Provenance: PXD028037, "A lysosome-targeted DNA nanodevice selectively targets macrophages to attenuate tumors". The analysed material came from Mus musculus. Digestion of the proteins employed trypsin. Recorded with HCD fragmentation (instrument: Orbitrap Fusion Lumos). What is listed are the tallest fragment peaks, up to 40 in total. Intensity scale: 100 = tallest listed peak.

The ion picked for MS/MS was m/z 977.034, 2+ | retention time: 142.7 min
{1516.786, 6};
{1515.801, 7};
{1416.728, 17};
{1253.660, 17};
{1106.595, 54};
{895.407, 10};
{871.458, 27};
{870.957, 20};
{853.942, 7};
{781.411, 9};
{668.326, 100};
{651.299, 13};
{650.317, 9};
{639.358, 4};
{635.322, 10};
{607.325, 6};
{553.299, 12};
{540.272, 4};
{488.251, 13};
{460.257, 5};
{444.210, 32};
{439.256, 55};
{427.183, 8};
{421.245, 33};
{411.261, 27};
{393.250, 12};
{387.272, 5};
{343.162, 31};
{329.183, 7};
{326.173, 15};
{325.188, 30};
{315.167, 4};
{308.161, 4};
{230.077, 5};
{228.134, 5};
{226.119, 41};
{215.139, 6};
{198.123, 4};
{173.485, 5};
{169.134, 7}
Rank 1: LVPQVYFPEQIHDVIR
Assignment confidence: good, 90%
Mods: none
Calculated mass: 1952.0520 Da
Explained intensity: 34%
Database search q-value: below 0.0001
Species: Mus musculus
Ions assigned: y9 at 1106.595, b4-NH3 at 421.245, int. VPQ at 325.188, y14^2+ 13C at 871.458, y14^2+ at 870.957, y10 at 1253.660, y11 at 1416.728, int. PQVY at 488.251, int. PQVYF at 635.322, y12 at 1515.801, y3 at 387.272, y5 at 639.358